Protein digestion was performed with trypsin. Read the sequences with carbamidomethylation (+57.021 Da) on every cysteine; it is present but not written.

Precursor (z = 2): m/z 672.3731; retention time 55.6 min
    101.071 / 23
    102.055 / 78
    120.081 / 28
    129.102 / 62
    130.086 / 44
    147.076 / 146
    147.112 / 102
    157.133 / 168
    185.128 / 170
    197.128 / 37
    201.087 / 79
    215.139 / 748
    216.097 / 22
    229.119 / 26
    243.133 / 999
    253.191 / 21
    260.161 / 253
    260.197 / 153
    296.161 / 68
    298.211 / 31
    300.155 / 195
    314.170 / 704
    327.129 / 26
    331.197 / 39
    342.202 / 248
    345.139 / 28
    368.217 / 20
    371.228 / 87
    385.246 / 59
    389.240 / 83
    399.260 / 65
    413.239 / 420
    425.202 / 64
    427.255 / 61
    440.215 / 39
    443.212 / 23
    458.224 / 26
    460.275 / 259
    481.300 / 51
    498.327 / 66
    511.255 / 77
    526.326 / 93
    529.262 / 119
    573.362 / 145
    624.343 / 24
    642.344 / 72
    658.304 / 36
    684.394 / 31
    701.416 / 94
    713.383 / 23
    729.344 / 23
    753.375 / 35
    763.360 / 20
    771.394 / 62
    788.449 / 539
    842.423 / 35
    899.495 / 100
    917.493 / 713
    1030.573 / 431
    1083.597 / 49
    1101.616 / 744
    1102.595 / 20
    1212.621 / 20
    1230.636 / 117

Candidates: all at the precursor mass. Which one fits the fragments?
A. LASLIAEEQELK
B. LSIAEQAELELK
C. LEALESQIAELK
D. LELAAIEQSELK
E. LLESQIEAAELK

C
Matched fragment ions of the b and y series: 7 for A, 8 for B, 14 for C, 8 for D and 6 for E.

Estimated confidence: 99%
Assignments: imm. Q at 101.071 | imm. E at 102.055 | y1-H2O at 129.102 | y1-NH3 at 130.086 | y1 at 147.112 | int. AL-CO at 157.133 | int. AL at 185.128 | int. EA at 201.087 | a2 at 215.139 | int. SQ at 216.097 | b2 at 243.133 | y2 at 260.197 | b3-H2O at 296.161 | b3 at 314.170 | int. ESQ-H2O at 327.129 | y6-H2O(2+) at 342.202 | int. ESQ at 345.139 | y3-H2O at 371.228 | y3 at 389.240 | a4 at 399.260 | b4 at 427.255 | int. EALE at 443.212 | int. LESQ at 458.224 | y4 at 460.275 | y5 at 573.362 | y6-NH3 at 684.394 | y6 at 701.416 | b7-H2O at 753.375 | b7 at 771.394 | y7 at 788.449 | y8-H2O at 899.495 | y8 at 917.493 | y9 at 1030.573 | y10-H2O at 1083.597 | y10 at 1101.616